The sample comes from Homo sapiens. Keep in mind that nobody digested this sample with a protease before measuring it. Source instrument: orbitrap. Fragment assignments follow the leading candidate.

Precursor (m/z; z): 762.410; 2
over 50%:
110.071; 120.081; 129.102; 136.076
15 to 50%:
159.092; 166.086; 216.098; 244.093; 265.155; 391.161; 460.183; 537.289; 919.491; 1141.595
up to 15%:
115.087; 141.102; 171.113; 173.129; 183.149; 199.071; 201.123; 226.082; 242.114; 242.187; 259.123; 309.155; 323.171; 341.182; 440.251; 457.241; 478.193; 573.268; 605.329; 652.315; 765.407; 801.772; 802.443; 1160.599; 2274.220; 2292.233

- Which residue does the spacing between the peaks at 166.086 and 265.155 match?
  The separation is 99.069, consistent with valine (V) at residue mass 99.068.

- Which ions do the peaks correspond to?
    120.08 imm. F
  166.09 y1
  173.13 int SI-CO
  201.12 int SI
  216.10 a2
  226.08 b2-H2O
  242.11 int SPG
  242.19 int LK
  244.09 b2
  265.16 y2
  341.18 int PGSV
  391.16 b3
  440.25 int PGSVV
  460.18 b4-H2O
  478.19 b4
  537.29 b10^2+
  573.27 b5-H2O
  605.33 y6
  802.44 y8-H2O
  919.49 b8
  1160.60 b11

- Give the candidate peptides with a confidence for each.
  NEFSILKSPGSVVF
Assignment confidence: very strong, 99%
Other possibilities: none close

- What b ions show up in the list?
  b2, b3, b4, b8, b10 and b11.